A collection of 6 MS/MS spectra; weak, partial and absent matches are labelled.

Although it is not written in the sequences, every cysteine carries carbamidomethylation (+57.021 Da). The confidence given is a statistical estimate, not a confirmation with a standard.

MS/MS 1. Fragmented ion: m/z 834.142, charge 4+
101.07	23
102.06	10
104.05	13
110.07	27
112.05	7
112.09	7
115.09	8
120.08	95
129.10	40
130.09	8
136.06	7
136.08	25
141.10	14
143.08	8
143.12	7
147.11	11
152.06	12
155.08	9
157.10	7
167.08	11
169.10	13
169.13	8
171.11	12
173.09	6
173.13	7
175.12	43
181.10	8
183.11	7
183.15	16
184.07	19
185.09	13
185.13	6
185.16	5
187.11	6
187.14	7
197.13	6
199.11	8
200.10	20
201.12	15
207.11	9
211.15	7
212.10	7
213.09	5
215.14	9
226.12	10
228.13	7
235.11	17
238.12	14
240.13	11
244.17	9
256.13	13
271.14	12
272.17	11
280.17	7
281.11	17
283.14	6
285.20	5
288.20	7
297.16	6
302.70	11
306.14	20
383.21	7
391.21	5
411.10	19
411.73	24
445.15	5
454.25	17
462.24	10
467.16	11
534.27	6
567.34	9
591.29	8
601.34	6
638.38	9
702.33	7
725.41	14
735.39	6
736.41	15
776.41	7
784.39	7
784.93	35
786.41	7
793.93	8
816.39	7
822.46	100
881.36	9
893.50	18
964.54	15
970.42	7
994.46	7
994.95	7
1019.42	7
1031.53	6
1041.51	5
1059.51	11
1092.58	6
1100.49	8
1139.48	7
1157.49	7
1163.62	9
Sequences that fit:
  RKT(ph)MMDGGSLPS(ph)PTYTATIAQAAPSAIAAHR picked at isotope +2: 40%
  RKTMMDGGS(ph)LPS(ph)PTYTATIAQAAPSAIAAHR picked at isotope +2: 20%
Assigned peaks under the best match:
ion	m/z
y1	175.12
y3	383.21
y4	454.25
y5	567.34
y6	638.38
y7	725.41
y8	822.46
y8^2	411.73
y9	893.50
y10	964.54
y11	1092.58
y12	1163.62
b2	285.20
b10	1157.49
b10-H3PO4	1059.51
b10-H2O	1139.48
b18-H2O^2	1019.42
internal APS-H2O	238.12
internal AAP	240.13
internal APS	256.13
internal AQA	271.14
Q immonium	101.07
M immonium	104.05
H immonium	110.07
R-NH3 immonium	112.09
Y immonium	136.08

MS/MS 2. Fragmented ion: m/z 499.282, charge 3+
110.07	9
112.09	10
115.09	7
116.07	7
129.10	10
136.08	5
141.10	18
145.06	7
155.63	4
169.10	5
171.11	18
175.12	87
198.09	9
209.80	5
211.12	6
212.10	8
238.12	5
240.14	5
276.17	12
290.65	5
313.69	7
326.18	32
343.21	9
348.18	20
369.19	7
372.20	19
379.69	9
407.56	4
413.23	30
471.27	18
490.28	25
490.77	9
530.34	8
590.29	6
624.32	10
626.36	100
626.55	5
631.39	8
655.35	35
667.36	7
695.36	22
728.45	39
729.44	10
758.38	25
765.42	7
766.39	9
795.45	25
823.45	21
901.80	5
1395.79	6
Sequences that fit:
  RQQPNAAPTGGLKR picked at isotope +2: 99%
Assigned peaks:
ion	m/z
y1	175.12
y5	530.34
y6	631.39
y7	728.45
b3	413.23
b5	624.32
b6	695.36
b6^2	348.18
b7	766.39
internal AAP	240.14
R-NH3 immonium	112.09

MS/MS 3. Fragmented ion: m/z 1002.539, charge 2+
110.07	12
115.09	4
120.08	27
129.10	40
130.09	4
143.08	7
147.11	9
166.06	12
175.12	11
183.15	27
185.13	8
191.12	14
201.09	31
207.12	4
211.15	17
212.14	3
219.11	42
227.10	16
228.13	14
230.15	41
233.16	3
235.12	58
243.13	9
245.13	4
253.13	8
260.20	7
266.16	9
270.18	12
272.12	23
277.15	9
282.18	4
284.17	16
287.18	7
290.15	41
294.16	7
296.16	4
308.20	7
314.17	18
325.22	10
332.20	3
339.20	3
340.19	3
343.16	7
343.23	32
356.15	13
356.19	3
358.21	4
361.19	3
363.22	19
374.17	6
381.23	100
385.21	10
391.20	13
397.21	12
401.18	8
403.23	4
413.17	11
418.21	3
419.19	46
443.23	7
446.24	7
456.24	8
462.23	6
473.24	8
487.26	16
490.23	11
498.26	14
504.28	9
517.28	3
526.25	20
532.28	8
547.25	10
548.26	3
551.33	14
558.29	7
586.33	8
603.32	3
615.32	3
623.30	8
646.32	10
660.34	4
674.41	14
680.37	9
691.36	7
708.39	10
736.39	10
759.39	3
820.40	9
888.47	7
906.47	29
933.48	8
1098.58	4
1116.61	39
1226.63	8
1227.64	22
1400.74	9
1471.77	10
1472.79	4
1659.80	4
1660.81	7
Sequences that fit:
  FAAEIAGVQPLPEEGIPHK picked at isotope +1: 99%
Assigned peaks:
ion	m/z
y1	147.11
y2	284.17
y3	381.23
y5	551.33
y6	680.37
y8	906.47
y10	1116.61
y13	1400.74
b2	219.11
b3	290.15
b4	419.19
b5	532.28
b6	603.32
b7	660.34
b8	759.39
y1-H2O	129.10
y1-NH3	130.09
y2-H2O	266.16
y3-H2O	363.22
y8-H2O	888.47
y10-H2O	1098.58
y11-NH3	1227.64
b4-H2O	401.18
a2	191.12
a4	391.20
a5	504.28
internal AGV	228.13
internal AAE	272.12
internal AEI-H2O	296.16
internal PLP	308.20
internal AEI	314.17
internal QPL	339.20
internal LPE	340.19
internal AGVQ	356.19
internal AAEI	385.21
internal EGIP	397.21
internal PEEG	413.17
internal PEEGI	526.25
internal PLPEEG	623.30
H immonium	110.07
F immonium	120.08

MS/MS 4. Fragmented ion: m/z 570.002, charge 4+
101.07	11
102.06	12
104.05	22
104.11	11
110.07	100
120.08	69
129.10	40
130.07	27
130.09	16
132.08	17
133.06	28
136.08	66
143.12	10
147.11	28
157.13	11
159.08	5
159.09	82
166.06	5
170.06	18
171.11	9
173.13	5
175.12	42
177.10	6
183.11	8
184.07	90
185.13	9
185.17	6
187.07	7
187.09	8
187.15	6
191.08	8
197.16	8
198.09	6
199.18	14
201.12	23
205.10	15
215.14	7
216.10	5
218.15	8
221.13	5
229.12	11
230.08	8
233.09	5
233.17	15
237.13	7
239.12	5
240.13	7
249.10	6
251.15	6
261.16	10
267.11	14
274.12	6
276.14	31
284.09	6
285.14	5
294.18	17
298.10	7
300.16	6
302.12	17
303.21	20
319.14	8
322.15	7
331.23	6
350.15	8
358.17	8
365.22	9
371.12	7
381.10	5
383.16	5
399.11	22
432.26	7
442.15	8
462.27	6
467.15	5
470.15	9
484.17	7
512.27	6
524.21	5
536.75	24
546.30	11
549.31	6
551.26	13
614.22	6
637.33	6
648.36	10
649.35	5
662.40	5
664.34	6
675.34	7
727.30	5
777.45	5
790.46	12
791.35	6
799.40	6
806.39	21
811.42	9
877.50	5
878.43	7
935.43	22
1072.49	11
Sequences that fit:
  WCHFLDNMVHEMENEKR picked at isotope +2: 90%
  WCHFLDN(deam)MVHEMENEKR picked at isotope +1: 5%
Assigned peaks under the best match:
ion	m/z
y1	175.12
y2	303.21
y3	432.26
y4	546.30
y5	675.34
y6	806.39
y7	935.43
y8	1072.49
y8^2	536.75
y8^3	358.17
b3	484.17
E immonium	102.06
M immonium	104.05
H immonium	110.07
F immonium	120.08
W immonium	159.09

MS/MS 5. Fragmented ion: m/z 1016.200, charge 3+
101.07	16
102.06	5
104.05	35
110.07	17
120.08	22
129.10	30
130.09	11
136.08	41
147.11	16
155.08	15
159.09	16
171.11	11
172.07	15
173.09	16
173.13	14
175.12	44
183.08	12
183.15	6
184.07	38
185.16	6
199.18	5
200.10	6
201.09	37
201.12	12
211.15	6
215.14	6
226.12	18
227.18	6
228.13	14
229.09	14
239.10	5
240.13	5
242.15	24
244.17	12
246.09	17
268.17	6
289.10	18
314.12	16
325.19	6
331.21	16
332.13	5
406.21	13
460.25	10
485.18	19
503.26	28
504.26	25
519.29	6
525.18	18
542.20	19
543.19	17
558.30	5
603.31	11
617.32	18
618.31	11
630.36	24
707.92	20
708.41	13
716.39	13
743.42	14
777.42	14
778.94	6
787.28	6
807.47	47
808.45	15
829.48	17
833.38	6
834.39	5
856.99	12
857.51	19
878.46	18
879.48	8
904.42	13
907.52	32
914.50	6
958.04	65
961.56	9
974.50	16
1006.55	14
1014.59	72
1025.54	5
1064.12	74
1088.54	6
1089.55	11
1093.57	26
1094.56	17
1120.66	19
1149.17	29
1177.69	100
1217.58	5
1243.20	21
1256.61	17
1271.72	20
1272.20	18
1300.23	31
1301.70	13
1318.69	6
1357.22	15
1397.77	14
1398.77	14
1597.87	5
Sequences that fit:
  EAMNGGMGGLVLTTVGAAPTVRPLFTSLQR picked at isotope +2: 80%
  EAMN(deam)GGMGGLVLTTVGAAPTVRPLFTSLQR picked at isotope +1: 20%
Assigned peaks under the best match:
ion	m/z
y1	175.12
y8	961.56
y12^2	707.92
y13^2	743.42
y14^2	778.94
y15^2	807.47
y16^2	856.99
y17^2	907.52
y18^2	958.04
y19^2	1014.59
y20^2	1064.12
y21^2	1120.66
y22^2	1149.17
y23^2	1177.69
y24^2	1243.20
y25^2	1271.72
y26^2	1300.23
y27^2	1357.22
b2	201.09
b3	332.13
y12-NH3	1397.77
b2-H2O	183.08
b3-H2O	314.12
b5-H2O	485.18
b6-H2O	542.20
b6-NH3	543.19
b9-H2O	787.28
a1	102.06
a2	173.09
internal GL	171.11
internal NG	172.07
internal TV-CO	173.13
internal PL-CO	183.15
internal GAA	200.10
internal TV	201.12
internal PL	211.15
internal LT	215.14
internal GGL	228.13
internal NGG	229.09
internal AAP	240.13
internal LQ	242.15
internal MN	246.09
Q immonium	101.07
M immonium	104.05
F immonium	120.08
y12-NH3 isotope	1398.77

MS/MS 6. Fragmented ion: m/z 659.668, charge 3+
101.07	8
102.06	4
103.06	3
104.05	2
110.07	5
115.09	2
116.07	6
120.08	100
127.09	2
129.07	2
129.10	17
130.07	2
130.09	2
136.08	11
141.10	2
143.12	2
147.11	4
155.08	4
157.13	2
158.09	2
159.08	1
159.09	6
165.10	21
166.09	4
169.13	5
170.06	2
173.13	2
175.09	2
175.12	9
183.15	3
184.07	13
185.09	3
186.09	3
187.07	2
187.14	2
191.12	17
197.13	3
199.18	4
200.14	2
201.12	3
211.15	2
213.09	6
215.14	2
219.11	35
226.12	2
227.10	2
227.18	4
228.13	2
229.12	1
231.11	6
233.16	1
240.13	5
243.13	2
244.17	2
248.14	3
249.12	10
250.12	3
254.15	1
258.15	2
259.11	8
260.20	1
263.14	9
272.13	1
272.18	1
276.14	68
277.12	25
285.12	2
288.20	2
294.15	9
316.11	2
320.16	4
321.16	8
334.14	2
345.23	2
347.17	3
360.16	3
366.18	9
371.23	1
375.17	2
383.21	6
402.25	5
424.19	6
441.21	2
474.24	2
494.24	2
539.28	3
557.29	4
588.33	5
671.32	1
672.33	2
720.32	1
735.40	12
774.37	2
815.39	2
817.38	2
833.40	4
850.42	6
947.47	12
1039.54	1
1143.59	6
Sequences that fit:
  FEGEEKIPVPDFWGGLR picked at isotope +1: 99%
Assigned peaks:
ion	m/z
y1	175.12
y2	288.20
y3	345.23
y4	402.25
y5	588.33
y6	735.40
y7	850.42
y8	947.47
y8^2	474.24
y10	1143.59
b2	277.12
b3	334.14
b6	720.32
b7	833.40
y1-NH3	158.09
b2-H2O	259.11
b7-H2O	815.39
a2	249.12
internal GGL	228.13
internal EGE	316.11
internal PDF	360.16
internal EKI	371.23
E immonium	102.06
F immonium	120.08
W immonium	159.09

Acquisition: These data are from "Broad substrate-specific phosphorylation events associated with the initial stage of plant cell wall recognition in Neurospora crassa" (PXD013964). Sampled organism(s): Neurospora crassa. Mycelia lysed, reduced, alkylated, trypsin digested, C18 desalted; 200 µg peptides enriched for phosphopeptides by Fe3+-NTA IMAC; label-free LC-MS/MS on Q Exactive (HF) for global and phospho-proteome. The digesting enzyme was trypsin.